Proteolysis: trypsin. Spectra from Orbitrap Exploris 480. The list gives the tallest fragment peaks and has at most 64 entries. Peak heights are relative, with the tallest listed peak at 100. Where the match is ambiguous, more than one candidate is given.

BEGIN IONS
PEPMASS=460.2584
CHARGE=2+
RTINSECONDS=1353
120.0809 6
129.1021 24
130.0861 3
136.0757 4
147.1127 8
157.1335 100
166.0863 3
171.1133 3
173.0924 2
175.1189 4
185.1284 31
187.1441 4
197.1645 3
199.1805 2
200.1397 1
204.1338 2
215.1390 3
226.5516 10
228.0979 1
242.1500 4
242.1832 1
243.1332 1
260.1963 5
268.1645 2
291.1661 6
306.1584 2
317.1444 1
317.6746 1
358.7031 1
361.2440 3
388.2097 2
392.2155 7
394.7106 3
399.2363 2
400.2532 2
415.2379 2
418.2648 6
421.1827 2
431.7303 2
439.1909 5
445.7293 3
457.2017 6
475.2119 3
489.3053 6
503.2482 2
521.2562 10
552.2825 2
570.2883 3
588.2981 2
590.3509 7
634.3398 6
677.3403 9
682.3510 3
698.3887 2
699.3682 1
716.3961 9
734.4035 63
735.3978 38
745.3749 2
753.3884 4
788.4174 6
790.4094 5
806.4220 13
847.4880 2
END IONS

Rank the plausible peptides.
IATLETSGK
Confidence in the match: almost certain

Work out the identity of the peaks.
y1+ at 147.11, y2+ at 204.13, y3+ at 291.17, y4+ at 392.22, y5+ at 521.26, y6+ at 634.34, y6++ at 317.67, y8+ at 806.42, b2+ at 185.13, y1-H2O+ at 129.10, y1-NH3+ at 130.09, y5-H2O+ at 503.25, y8-H2O+ at 788.42, y8-H2O++ at 394.71, b3-H2O+ at 268.16, a2+ at 157.13, int. AT at 173.09, int. TL-CO at 187.14, int. TL at 215.14, int. LE at 243.13

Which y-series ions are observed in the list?
y1, y2, y3, y4, y5, y6 and y8.

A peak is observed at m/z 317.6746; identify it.
The signal at m/z 317.6746 corresponds to y6++, namely the last 6 residues (LETSGK), charge 2+.